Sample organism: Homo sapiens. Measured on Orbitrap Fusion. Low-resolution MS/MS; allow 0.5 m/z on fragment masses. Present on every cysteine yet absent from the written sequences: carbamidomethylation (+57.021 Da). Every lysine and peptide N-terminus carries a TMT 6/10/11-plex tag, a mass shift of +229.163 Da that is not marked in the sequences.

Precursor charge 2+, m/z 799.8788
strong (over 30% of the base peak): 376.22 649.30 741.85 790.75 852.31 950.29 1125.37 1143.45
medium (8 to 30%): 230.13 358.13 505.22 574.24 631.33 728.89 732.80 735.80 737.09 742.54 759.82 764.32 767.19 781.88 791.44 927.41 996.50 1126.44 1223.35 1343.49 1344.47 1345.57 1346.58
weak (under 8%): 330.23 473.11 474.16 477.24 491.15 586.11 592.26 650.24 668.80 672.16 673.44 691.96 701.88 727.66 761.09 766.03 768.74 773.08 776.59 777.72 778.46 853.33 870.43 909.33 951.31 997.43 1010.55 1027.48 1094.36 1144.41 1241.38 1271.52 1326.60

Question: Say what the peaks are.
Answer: y1 at 376.22, y2 at 491.15, y3 at 592.26, y4 at 649.30, y5 at 764.32, y6 at 927.41, y7 at 1094.36, y8 at 1241.38, b1 at 358.13, b2 at 505.22, b3 at 672.16, b5 at 950.29, b8 at 1223.35, y4-H2O at 631.33, y7-H3PO4 at 996.50, y8-H3PO4 at 1143.45, b5-H3PO4 at 852.31, b7-H3PO4 at 1010.55, b8-H3PO4 at 1125.37, a1 at 330.23, a2 at 477.24, b3-H3PO4 or y3-H2O at 574.24, p-H2O++ at 790.75, y4 13C at 650.24, b5-H3PO4 13C at 853.33, b5 13C at 951.31, y7-H3PO4 13C at 997.43, b8-H3PO4 13C at 1126.44, y8-H3PO4 13C at 1144.41

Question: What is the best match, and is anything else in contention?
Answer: QFS[Phospho]YDGTDK (very strong)

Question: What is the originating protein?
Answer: Pleckstrin homology-like domain family B member 2 (PHLDB2, Q86SQ0), residues 93 to 101.